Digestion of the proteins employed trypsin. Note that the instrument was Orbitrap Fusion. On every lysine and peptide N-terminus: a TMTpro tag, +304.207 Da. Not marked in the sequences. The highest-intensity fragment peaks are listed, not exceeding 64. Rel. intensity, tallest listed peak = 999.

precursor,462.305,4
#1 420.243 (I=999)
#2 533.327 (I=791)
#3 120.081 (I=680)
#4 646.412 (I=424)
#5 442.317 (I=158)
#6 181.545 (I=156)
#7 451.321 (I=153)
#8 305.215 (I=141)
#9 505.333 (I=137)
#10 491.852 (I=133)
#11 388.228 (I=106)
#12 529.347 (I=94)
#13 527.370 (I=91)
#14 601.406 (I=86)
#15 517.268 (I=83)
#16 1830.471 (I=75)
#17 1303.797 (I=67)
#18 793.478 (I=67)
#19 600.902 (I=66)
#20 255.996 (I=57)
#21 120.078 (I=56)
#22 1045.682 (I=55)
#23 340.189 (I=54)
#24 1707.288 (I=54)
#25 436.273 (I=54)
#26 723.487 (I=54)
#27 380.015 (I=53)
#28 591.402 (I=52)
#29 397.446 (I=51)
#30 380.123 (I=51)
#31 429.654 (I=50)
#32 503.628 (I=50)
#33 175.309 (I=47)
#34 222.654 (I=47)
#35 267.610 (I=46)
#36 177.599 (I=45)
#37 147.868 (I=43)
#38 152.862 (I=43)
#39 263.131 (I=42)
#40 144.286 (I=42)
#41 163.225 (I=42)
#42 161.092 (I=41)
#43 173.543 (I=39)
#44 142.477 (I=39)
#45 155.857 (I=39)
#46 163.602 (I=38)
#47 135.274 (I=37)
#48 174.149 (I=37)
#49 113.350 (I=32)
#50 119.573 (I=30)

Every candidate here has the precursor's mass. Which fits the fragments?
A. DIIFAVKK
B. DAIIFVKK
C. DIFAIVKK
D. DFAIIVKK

Selected: A, DIIFAVKK.

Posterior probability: 0.99
Peak labels:
420.243	b1
533.327	b2
120.081	imm. F
646.412	b3
442.317	y2²⁺
451.321	y1
305.215	whole tag
505.333	a2
491.852	y3²⁺
527.370	y4²⁺
601.406	y5²⁺ isotope
793.478	b4
600.902	y5²⁺